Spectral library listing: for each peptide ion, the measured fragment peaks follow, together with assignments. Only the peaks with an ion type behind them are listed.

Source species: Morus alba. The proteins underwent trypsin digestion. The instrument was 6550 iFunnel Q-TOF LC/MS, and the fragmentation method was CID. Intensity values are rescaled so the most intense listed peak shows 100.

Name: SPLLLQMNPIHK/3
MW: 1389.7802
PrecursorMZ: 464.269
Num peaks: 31
70.063 45 imm(P)
84.079 53 imm(K-17)
86.095 64 imm(L/I)
87.054 71 imm(N)
101.070 36 imm(Q)
104.051 96 imm(M)
157.095 75 a2
185.089 71 b2
199.180 43 internal-LL-28
211.144 15 internal-PL
227.175 38 internal-LL
242.150 18 internal-LQ
298.175 36 b3
304.678 20 y5(2+)
411.254 18 b4
434.224 17 y7(2+)
435.255 100 y11(3+)
476.297 19 y4-18
490.768 63 y8(2+)
494.310 61 y4
524.341 27 b5
547.313 32 y9(2+)
591.321 29 y5-17
603.854 41 y10(2+)
608.352 17 y5
634.380 16 b6-18
643.861 16 y11-17(2+)
652.395 30 b6
739.387 18 y6
783.449 14 b7
867.448 15 y7
Chance of being right: 99%